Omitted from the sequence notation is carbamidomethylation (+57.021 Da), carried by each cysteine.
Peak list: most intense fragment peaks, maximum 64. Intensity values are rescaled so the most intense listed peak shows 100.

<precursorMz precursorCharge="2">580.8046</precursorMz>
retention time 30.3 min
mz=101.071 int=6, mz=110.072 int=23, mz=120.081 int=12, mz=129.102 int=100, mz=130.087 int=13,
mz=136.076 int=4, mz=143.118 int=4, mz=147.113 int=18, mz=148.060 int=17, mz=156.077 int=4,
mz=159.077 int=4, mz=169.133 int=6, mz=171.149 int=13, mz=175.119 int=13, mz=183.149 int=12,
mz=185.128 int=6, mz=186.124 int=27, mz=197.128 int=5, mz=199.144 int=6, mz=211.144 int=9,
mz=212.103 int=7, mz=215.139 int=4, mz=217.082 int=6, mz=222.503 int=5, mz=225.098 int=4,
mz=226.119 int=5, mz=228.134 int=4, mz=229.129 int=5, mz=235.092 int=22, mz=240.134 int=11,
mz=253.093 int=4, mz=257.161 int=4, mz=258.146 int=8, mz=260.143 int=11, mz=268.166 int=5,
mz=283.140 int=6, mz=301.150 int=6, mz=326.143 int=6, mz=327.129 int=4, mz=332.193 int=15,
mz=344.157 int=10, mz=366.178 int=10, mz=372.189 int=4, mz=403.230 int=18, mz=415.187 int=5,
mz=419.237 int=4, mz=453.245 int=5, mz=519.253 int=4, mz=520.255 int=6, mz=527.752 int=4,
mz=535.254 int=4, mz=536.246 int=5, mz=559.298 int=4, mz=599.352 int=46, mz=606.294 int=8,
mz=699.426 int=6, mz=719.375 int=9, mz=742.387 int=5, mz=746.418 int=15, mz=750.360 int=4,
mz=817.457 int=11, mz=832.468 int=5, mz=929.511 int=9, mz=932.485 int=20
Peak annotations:
101.071 Q immonium
120.081 F immonium
129.102 y1-H2O
130.087 y1-NH3
147.113 y1
212.103 b2-NH3
228.134 int. VAG
229.129 b2
257.161 y2-H2O
258.146 y2-NH3
268.166 int. PVA
326.143 b3-H2O
327.129 b3-NH3
332.193 y3
344.157 b3
403.230 y4
453.245 int. PVAGQ
599.352 y6
746.418 y7
817.457 y8
932.485 y9
Proposed peptide: [Carbamyl]-GKDAFPVAGQK (near certain, 99%)
Formula: C51H81N15O16
Calculated mass: 1159.5986 Da
Organism: Homo sapiens
Neutral mass: 1159.595 Da

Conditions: Taxonomy: Homo sapiens. Experimental condition: material: liver tissue; method: LC-MS/MS, Q Exactive HF. Digestion: trypsin. The fragmentation method was HCD.